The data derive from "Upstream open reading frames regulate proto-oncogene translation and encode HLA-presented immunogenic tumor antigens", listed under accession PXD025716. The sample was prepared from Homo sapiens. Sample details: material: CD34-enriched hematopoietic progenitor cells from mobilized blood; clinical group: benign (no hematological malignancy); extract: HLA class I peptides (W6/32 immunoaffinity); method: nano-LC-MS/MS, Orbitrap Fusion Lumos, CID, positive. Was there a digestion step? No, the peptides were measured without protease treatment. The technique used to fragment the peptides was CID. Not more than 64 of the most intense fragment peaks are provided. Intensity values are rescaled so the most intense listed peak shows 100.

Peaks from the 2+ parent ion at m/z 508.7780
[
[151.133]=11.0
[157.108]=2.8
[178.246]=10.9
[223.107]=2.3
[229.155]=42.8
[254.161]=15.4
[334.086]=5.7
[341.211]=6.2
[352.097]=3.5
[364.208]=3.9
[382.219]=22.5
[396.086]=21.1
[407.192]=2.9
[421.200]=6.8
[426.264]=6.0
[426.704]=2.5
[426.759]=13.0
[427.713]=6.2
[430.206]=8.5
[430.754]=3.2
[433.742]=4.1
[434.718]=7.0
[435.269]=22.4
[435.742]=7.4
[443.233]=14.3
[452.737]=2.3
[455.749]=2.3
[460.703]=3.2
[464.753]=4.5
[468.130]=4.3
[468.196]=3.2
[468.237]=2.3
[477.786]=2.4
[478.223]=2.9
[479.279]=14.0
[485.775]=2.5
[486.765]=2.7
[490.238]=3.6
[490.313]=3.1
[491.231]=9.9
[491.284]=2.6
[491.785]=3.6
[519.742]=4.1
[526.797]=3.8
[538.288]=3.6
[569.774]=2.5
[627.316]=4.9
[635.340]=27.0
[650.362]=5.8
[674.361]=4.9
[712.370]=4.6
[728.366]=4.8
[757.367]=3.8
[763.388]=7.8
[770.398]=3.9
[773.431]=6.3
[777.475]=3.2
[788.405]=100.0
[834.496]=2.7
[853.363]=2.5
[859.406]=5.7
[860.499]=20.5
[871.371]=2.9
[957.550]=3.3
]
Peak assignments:
788.405,b7
229.155,y2
635.340,y6
382.219,b3
254.161,b2
443.233,b8^2
434.718,b8-17^2
364.208,b3-18
770.398,b7-18
538.288,y5
407.192,int. PPPD
Sequence: RPQPPPDPL, probability 0.99
Modifications: none | Elemental formula: C46H73N13O13 | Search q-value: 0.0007 | Species: Homo sapiens | Residues the ladder does not order: R1-P2, P5-D7